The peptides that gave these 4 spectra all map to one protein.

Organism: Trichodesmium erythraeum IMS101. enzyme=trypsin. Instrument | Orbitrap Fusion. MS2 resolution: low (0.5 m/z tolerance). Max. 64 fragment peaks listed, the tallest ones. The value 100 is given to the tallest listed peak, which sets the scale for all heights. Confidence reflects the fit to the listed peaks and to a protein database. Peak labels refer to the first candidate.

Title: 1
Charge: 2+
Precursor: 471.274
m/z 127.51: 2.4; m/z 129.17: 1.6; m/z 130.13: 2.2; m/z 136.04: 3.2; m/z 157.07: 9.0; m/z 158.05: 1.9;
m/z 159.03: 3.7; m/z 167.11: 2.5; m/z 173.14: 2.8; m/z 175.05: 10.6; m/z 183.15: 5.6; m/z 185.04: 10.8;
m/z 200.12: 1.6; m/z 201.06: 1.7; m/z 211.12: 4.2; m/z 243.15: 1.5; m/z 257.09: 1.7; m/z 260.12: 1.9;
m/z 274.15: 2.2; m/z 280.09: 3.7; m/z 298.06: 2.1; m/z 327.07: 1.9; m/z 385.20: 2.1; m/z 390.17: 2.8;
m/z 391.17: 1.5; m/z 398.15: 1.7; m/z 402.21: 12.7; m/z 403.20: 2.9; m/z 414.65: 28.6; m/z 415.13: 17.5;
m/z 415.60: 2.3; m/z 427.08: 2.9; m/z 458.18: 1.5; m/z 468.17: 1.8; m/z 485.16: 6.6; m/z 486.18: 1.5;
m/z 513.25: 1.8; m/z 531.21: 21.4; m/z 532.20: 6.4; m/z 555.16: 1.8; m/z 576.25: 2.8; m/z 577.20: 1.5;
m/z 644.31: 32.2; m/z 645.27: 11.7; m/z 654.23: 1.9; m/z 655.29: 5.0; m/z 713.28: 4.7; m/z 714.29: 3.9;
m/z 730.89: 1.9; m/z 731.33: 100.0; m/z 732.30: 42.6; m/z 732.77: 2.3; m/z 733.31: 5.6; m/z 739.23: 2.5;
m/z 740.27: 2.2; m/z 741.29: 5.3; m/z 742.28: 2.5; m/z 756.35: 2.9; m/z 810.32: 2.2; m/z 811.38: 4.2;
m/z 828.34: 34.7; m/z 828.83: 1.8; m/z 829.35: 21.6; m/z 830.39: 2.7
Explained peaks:
y1-H2O+	157.07
y1+	175.05
a2+	183.15
b2+	211.12
y2+	274.15
b3-H2O+	280.09
b3+	298.06
y3-NH3+	385.20
y3+	402.21
y3+ iso1	403.20
y7++	414.65
y4+	531.21
y4+ iso1	532.20
y5+	644.31
y5+ iso1	645.27
y6-H2O+	713.28
y6+	731.33
y6+ iso1	732.30
y7-H2O+	810.32
y7-NH3+	811.38
y7+	828.34
Peptide call: IPSLEQVR - 99%

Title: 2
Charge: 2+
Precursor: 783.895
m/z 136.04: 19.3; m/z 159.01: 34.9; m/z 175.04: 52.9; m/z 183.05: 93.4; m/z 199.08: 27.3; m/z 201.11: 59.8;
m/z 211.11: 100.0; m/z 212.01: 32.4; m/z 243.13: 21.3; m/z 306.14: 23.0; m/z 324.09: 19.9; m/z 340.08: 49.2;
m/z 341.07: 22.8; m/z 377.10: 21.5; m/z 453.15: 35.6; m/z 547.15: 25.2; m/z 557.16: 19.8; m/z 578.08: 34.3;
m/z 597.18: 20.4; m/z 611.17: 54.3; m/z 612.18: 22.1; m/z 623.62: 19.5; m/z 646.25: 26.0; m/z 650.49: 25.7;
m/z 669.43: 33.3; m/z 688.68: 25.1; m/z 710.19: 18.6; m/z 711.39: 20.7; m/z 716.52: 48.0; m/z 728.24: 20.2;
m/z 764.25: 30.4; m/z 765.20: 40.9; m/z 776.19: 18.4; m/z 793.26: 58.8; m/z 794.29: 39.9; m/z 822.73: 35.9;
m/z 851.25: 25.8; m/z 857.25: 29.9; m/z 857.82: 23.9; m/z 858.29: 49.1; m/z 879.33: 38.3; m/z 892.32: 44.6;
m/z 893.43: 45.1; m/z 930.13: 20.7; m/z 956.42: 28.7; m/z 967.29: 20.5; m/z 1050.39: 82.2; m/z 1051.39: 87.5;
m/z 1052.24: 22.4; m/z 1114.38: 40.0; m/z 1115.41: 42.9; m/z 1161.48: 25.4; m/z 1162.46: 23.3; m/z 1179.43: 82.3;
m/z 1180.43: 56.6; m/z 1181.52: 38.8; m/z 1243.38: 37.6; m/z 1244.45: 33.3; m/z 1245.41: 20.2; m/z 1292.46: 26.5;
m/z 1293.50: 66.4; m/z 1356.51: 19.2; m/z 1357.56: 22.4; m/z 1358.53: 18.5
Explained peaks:
y1+	175.04
a2+	183.05
b2+	211.11
b3-H2O+	306.14
b3+	324.09
y3+	377.10
b4+	453.15
y5+	611.17
y5+ iso1	612.18
y6+	710.19
y7+	857.25
b9+ or y8+	956.42
y10+	1114.38
y11+	1243.38
y11+ iso1	1244.45
y12+	1356.51
Peptide call: LPLEGTVFVSM[+15.9949]SDR - 99%

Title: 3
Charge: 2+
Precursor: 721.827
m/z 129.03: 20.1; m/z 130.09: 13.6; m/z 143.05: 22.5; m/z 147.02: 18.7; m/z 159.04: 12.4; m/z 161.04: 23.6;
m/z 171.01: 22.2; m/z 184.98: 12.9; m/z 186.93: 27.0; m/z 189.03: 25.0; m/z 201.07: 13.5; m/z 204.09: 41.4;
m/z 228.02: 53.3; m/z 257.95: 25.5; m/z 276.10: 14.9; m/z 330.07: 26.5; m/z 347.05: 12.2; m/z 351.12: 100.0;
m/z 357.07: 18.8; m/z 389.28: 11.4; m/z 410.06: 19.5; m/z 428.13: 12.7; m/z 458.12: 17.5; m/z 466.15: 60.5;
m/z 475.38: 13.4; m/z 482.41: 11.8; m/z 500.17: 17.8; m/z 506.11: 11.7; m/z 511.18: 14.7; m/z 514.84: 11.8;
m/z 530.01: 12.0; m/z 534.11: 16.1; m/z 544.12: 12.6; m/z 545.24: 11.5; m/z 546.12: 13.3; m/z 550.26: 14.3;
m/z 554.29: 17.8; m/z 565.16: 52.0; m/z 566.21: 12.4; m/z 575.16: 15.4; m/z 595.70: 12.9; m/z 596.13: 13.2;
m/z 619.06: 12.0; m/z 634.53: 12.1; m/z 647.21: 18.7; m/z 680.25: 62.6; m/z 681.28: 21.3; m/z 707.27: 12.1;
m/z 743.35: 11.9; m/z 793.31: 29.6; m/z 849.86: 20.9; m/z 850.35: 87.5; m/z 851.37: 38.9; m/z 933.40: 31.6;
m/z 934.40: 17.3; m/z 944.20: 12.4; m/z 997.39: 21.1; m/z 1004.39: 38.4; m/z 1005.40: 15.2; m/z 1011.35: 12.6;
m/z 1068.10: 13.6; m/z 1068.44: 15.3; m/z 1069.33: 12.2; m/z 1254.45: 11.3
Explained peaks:
y1-H2O+	129.03
y1+	147.02
a2+	161.04
b2-H2O+	171.01
b2+	189.03
y2+	204.09
b3-H2O+	228.02
a4+	347.05
y3+	351.12
b4-H2O+	357.07
b5-H2O+	428.13
y4+	466.15
y5+	565.16
y5+ iso1	566.21
b6-H2O+	575.16
y6+	680.25
y6+ iso1	681.28
y7+	793.31
y8+	850.35
y8+ iso1	851.37
y9+	997.39
y10+	1068.44
y10+ iso1	1069.33
y12+	1254.45
Peptide call: STGEAM[+15.9949]GIDVDFGK - 99%

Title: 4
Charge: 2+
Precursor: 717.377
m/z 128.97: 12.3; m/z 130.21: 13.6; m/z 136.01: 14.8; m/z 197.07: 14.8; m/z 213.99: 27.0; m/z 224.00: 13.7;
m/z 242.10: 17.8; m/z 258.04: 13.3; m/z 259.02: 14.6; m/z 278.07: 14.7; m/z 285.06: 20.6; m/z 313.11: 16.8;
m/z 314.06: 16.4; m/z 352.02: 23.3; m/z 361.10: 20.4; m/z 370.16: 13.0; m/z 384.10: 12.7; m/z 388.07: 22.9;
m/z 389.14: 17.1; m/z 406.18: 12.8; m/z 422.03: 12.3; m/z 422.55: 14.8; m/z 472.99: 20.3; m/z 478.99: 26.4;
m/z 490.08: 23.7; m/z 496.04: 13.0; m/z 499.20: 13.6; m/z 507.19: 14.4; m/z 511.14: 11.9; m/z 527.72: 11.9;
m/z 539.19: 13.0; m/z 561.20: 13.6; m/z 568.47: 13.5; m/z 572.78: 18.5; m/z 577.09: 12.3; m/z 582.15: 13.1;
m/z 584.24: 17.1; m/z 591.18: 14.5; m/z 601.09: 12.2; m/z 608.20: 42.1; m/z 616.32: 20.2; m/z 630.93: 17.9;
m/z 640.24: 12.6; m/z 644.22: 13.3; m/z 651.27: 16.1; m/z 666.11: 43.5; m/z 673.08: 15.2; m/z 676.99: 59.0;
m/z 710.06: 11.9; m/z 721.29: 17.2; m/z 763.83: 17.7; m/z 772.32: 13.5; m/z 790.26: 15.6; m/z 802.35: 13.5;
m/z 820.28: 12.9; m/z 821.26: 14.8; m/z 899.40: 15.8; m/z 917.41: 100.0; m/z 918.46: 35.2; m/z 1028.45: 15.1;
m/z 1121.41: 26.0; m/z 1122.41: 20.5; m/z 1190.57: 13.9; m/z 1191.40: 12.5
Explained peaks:
y1-H2O+	128.97
y2+	278.07
a4+ or y6++	361.10
y3-H2O+	388.07
y3+	406.18
y4-NH3+	490.08
b5-H2O+	499.20
y4+	507.19
y5-NH3+	591.18
y5+	608.20
y6+	721.29
y7-H2O+	802.35
y7+	820.28
y8-H2O+ or a9+	899.40
y8+	917.41
y8+ iso1	918.46
b10+	1028.45
Peptide call: FPGSQPVLTTQMK - 99%

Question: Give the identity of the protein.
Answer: Carbamoyl phosphate synthase large chain (carB, Q110M4).

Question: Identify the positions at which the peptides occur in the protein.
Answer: FPGSQPVLTTQMK (367-379), IPSLEQVR (417-424), STGEAMGIDVDFGK (918-931), LPLEGTVFVSMSDR (944-957).

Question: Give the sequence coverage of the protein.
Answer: The peptides include 49 of the 1076 residues of the protein (5%).